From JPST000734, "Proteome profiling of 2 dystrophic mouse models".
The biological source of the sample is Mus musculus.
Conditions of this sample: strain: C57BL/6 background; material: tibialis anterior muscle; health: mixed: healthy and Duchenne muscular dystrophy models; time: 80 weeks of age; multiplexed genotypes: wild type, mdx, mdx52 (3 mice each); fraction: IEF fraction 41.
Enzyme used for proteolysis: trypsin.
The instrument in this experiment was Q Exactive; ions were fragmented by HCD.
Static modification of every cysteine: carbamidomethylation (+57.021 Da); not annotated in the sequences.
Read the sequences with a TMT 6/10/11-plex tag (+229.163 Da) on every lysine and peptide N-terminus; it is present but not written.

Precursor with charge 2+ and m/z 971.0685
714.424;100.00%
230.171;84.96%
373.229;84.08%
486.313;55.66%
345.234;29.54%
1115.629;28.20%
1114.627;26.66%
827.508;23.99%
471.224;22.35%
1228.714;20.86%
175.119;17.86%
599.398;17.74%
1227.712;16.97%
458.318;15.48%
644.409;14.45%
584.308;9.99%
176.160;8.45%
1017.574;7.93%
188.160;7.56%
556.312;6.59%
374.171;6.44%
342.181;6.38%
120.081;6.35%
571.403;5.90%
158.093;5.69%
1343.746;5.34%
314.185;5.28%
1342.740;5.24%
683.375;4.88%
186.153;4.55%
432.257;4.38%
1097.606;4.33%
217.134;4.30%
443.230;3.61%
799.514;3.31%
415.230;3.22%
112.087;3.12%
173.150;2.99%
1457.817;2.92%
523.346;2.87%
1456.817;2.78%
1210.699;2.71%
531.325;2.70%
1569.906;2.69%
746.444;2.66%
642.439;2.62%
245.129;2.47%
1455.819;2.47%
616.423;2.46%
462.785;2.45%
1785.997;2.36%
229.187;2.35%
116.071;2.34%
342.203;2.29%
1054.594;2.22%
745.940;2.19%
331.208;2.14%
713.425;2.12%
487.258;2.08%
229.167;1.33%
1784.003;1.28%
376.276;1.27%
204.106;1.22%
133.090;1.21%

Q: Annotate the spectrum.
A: 714.424: b_4 | 230.171: intact tag | 373.229: b_1 | 486.313: b_2 | 345.234: a_1 | 1115.629: y_10 13C | 1114.627: y_10 | 827.508: b_5 | 471.224: int PPFE | 1228.714: y_11 13C | 175.119: y_1 | 599.398: b_3 | 1227.712: y_11 | 458.318: a_2 | 644.409: y_6 | 584.308: int PPFEI | 1017.574: y_9 | 374.171: int PFE | 342.181: int PPF | 120.081: imm. F | 571.403: a_3 | 158.093: y_1-17 | 1343.746: y_12 13C | 314.185: y_3-17 | 1342.740: y_12 | 683.375: int PPFEIV | 432.257: y_4 | 1097.606: y_10-17 | 217.134: int PF-28 | 799.514: a_5 | 415.230: y_4-17 | 112.087: imm. R-17 | 1457.817: y_13 13C2 | 1456.817: y_13 13C | 531.325: y_5 | 245.129: int PF | 1455.819: y_13 | 342.203: int LID | 331.208: y_3 | 487.258: int PFEI

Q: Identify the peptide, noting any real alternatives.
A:
1. E[+14.0157]LIDLPPFEIVTGVR (90%)

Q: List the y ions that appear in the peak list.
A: y1, y3, y4, y5, y6, y9, y10, y11, y12 and y13.